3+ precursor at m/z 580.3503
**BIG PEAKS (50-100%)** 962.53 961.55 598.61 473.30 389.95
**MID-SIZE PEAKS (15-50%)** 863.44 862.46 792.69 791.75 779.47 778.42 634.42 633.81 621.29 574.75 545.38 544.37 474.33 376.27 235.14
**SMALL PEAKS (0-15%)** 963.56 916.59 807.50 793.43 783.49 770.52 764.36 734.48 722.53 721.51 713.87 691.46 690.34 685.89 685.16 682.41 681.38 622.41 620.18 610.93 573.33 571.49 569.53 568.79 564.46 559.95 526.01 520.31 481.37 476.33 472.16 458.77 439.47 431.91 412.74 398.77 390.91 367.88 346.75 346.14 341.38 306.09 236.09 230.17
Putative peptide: [TMT6plex]-EVYLQVPHAPK[TMT6plex] - very high
Modifications: a TMT 6/10/11-plex tag on the N-terminus and a TMT 6/10/11-plex tag on K11
Chemical formula: C76[13C]8H133N17[15N]2O20
Calculated monoisotopic mass: 1738.0183 Da
Share of listed intensity explained: 52%
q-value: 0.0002
Protein match: Sialoadhesin (Siglec1, Q62230)
Position in protein: 230-240
Observed mass: 1738.029 Da
Residues the ladder does not order: E1-Y3
Ions assigned:
341.38: y4(2+)
376.27: y1
389.95: y5(2+)
431.91: b5(2+)
439.47: y6(2+)
473.30: y2
474.33: y2+i
481.37: b6(2+)
544.37: y3
559.95: y8(2+)
598.61: b8(2+)
621.29: b3
622.41: b3+i
633.81: b9(2+)
681.38: y4
734.48: b4
778.42: y5
779.47: y5+i
862.46: b5
961.55: b6

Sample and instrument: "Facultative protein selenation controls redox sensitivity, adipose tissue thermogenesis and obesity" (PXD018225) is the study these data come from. Source species: Mus musculus. Protease used: trypsin. Precursors were fragmented using CID; instrument: LTQ Orbitrap Velos. Fragment m/z values are accurate only to about 0.5.